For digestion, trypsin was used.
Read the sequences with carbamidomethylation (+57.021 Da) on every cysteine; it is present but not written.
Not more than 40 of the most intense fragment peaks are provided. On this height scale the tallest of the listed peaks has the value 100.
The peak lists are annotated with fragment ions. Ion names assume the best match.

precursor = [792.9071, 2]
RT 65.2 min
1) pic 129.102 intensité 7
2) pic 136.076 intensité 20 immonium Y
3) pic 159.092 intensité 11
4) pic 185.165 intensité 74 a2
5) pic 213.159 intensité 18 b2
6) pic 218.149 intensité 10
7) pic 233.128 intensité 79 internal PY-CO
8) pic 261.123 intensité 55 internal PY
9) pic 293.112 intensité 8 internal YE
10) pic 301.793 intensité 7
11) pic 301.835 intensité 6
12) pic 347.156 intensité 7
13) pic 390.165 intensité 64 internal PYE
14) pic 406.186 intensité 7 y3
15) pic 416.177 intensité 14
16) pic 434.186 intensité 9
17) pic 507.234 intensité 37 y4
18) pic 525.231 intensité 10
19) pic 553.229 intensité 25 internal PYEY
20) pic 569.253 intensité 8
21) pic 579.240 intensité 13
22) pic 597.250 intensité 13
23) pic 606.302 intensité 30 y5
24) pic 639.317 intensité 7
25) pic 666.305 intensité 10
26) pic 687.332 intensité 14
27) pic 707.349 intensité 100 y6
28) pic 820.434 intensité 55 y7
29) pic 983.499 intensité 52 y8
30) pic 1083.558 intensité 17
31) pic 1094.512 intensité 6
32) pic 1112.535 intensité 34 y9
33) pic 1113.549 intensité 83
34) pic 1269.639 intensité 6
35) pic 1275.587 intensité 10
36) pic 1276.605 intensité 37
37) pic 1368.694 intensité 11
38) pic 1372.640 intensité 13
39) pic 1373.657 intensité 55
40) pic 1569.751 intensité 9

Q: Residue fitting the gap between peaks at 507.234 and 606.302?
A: Observed difference: 99.068. Matching residue: valine (V). Residue mass: 99.068.

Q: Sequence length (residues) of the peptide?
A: It has 13 residues.

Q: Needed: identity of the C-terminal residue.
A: Arginine, i.e. R.

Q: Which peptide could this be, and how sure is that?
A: LVPYEYLTVTACR (confidence 0.99)

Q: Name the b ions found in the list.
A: b2.

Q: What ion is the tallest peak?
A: m/z 707.349 is identified as y6, representing the last 6 residues (TVTACR), charge 1+.

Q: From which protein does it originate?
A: Uncharacterized protein (SMACR_01844, A0A8S9A3L2), residues 181 to 193.